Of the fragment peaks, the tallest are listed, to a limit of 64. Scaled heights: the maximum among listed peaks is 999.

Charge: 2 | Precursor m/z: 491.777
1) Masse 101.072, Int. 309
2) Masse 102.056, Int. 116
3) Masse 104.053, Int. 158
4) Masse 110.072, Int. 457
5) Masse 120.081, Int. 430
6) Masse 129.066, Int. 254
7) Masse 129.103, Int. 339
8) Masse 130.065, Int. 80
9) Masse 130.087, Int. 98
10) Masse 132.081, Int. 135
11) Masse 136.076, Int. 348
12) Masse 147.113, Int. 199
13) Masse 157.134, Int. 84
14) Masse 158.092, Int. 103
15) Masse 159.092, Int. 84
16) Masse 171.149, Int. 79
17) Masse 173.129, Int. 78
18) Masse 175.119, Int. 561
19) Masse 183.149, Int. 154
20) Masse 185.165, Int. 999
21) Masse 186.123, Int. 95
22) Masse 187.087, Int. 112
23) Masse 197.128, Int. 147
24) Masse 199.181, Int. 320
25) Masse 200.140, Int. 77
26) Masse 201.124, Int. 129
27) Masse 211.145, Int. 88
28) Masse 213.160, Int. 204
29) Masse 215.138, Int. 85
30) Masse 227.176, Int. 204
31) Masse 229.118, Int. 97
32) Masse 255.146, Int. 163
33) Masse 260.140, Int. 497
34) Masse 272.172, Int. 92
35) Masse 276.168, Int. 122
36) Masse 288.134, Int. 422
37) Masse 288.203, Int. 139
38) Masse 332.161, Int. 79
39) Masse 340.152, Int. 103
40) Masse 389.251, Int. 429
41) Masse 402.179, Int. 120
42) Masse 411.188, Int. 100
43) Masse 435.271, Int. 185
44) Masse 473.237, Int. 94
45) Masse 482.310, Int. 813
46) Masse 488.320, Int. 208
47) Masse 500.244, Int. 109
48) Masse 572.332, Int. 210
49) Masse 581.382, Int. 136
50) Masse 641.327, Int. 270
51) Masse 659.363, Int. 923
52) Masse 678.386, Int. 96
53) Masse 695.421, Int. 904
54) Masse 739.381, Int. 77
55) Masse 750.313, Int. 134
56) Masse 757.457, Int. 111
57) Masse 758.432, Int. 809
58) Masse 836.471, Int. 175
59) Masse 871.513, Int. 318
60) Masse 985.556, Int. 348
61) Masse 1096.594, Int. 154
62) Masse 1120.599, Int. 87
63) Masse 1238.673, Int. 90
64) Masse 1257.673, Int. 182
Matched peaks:
- 175.119: y1+ +R
- 272.172: y2+ +P
- 482.310: y4+ +PL
- 581.382: y5+ +V
- 695.421: y6+ +N
- 288.134: b2+ +TW
- 402.179: b3+ +N
- 158.092: y1-NH3+
- 255.146: y2-NH3+
- 260.140: a2+
- 159.092: W immonium
Putative peptide: TWNVPLPR 99%
PTMs: none | Formula: C46H71N13O11 | Theoretical neutral mass: 981.5396 Da | Cleavages seen: 5 of 7 | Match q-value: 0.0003 | Source protein: Uncharacterized protein (Tb10.389.0720, Q388W4) | Protein positions: 578-585 | Species: Trypanosoma brucei | Neutral mass: 981.539 Da

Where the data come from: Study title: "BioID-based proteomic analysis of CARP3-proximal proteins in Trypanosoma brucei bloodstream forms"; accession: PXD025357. The material is from Trypanosoma brucei. Experimental condition: material: cells; time: bloodstream form. Proteins were subjected to digestion with trypsin. The peptides were measured on Q Exactive. Charge deconvolution was applied to those fragments whose charge was readable.